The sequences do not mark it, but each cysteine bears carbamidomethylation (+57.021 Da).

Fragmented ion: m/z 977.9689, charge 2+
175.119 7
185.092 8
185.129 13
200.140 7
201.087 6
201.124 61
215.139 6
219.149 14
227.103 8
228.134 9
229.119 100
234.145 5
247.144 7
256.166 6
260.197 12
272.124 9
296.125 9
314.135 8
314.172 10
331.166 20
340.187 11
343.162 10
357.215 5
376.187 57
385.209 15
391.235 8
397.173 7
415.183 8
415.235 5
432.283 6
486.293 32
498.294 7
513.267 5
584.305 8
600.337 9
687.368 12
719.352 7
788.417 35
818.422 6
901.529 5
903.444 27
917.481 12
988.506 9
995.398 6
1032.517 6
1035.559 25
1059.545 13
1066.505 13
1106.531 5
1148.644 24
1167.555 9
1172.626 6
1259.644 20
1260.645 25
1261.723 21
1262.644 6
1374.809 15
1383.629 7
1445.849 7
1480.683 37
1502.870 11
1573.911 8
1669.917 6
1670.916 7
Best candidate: DIFVPSETYN[+0.9840]TSNPELK (very high, 99%)
PTMs: deamidation on N10; Molecular formula: C87H131N19O32; Calculated mass: 1953.9208 Da; Mass error: +1.3 ppm; Explained intensity: 53%; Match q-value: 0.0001; Protein's organism: Fusobacterium nucleatum
Peaks accounted for: 185.092 internal PS, 201.124 a2, 219.149 internal FV-CO, 227.103 internal PE, 229.119 b2, 247.144 internal FV, 260.197 y2, 296.125 internal PSE-H2O, 314.135 internal PSE, 340.187 internal PEL, 376.187 b3, 415.183 internal PSET, 486.293 y4, 600.337 y5, 687.368 y6, 788.417 y7, 903.444 y8, 1066.505 y9, 1167.555 y10, 1383.629 y12, 1480.683 y13

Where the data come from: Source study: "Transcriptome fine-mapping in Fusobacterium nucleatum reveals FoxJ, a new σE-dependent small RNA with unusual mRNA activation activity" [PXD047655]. This one is from Fusobacterium nucleatum subsp. nucleatum ATCC 23726. Recorded for this sample: strain: ATCC 23726; material: cells; genome: NZ_CP028109.1. Digested with trypsin. Instrument: Orbitrap Fusion; fragmentation: HCD.